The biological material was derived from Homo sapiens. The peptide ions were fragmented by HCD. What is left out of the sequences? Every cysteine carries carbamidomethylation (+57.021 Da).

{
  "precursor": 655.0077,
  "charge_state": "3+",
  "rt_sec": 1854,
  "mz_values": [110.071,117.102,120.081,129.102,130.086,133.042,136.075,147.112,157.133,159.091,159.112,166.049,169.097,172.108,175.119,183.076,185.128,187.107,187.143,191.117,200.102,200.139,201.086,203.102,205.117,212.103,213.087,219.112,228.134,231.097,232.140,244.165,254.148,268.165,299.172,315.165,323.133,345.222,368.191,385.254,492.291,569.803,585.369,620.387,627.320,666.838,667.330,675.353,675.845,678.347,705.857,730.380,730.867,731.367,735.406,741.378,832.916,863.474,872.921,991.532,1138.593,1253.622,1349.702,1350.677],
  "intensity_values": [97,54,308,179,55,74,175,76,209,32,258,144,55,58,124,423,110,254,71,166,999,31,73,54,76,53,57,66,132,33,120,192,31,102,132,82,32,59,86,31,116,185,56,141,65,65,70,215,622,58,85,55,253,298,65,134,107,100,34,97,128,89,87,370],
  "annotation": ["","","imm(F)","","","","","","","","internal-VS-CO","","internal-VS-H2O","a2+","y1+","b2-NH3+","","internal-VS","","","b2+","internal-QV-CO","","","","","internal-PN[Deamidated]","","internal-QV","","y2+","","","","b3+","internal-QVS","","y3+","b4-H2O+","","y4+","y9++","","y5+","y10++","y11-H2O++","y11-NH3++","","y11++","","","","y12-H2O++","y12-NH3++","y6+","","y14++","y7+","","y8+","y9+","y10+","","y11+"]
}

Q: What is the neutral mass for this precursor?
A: 1962.001 Da, which is the difference m/z − 1.00728 multiplied by 3.

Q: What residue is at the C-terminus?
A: Arginine (R)

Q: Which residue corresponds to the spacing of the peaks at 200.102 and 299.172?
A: A difference of 99.070 is observed; it matches valine (V), residue mass 99.068.

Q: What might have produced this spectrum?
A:
- AQVSVQPN[Deamidated]FQQDKFLGR - high, 99%